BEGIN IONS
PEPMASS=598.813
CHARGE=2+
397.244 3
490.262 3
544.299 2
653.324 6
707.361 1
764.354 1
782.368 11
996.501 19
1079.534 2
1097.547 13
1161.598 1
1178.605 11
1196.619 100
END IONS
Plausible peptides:
1) VTK[hydroxyisobutyryl]EYTQNK, 90%
Molecular formula: C52H85N13O19
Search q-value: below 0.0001
Protein match: Tumor necrosis factor alpha-induced protein 8 (Tnfaip8, Q921Z5)
Taxon: Mus musculus
Order not shown by the fragments: T6-K9
What each peak is: 1196.619: prec, 996.501: y7, 1097.547: y8, 782.368: y6, 653.324: y5, 397.244: b3-H2O, 490.262: y4, 544.299: b4, 1079.534: y8-H2O, 707.361: b5, 764.354: y6-H2O

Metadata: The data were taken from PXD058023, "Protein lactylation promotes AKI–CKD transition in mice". Biological source: Mus musculus. Experimental condition: material: kidney. The enzyme used for digestion was trypsin. The instrument was timsTOF Pro. Peaks come from MaxQuant's processed lists, in which most multiply charged fragments are given as 1+.